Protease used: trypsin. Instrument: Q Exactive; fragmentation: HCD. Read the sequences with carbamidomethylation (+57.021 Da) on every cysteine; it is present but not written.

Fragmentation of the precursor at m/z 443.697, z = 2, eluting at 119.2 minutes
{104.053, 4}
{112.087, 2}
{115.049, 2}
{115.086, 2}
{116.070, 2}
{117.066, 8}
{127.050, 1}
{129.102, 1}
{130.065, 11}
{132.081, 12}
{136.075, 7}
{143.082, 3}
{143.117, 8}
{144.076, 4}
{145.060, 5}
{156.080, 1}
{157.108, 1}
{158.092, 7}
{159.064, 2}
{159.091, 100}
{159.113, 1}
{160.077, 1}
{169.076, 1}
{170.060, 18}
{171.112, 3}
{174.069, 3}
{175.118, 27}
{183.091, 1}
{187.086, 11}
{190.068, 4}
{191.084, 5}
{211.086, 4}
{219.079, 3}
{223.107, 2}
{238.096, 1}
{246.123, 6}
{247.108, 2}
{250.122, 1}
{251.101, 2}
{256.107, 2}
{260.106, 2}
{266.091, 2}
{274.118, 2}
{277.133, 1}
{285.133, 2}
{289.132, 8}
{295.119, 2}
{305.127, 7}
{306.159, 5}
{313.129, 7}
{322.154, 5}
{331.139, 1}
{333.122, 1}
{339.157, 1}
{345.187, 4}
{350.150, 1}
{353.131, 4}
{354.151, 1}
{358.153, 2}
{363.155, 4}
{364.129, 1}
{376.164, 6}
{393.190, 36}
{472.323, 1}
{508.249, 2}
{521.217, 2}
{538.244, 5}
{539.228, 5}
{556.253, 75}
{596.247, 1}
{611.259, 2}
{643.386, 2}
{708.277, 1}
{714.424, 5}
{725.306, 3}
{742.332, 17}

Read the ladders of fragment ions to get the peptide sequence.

A precursor at m/z 443.697 with charge 2+ means a neutral mass of 885.379 Da.

y-ion series, C-terminus onward, starting at 19.018 (water plus a proton):
y1 175.118: +156.100 = R
y2 306.159: +131.041 = M
y3 393.190: +87.031 = S
y4 556.253: +163.063 = Y
y5 742.332: +186.079 = W
End of the y ladder to MH+: 144.05 = a gap (could be G + S, in either order)

b ions: N-terminus first, starting mass one proton (1.007):
b2 145.060: +144.053 = a gap (could be G + S, in either order)
b3 331.139: +186.079 = W

What the steps support is <144.053>WYSMR; they leave the rest open.

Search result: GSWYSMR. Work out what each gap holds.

144.053: GS, 144.053 by calculation
Its calculated mass is 885.380 Da, and the precursor gives 885.379.

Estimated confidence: confident, 99%
Fragment ions: 104.053 immonium M, 112.087 immonium R-NH3, 117.066 a2+, 127.050 b2-H2O+, 136.075 immonium Y, 145.060 b2+, 157.108 y1-H2O+, 158.092 y1-NH3+, 159.091 immonium W, 175.118 y1+, 191.084 internal-SM-CO, 219.079 internal-SM, 223.107 internal-YS-CO, 246.123 internal-SW-CO, 251.101 internal-YS, 256.107 internal-SW-H2O, 274.118 internal-SW, 289.132 y2-NH3+, 306.159 y2+, 313.129 b3-H2O+, 322.154 internal-WY-CO, 331.139 b3+, 350.150 internal-WY, 363.155 y5-NH3++, 376.164 y3-NH3+, 393.190 y3+, 538.244 y4-H2O+, 539.228 y4-NH3+, 556.253 y4+, 725.306 y5-NH3+, 742.332 y5+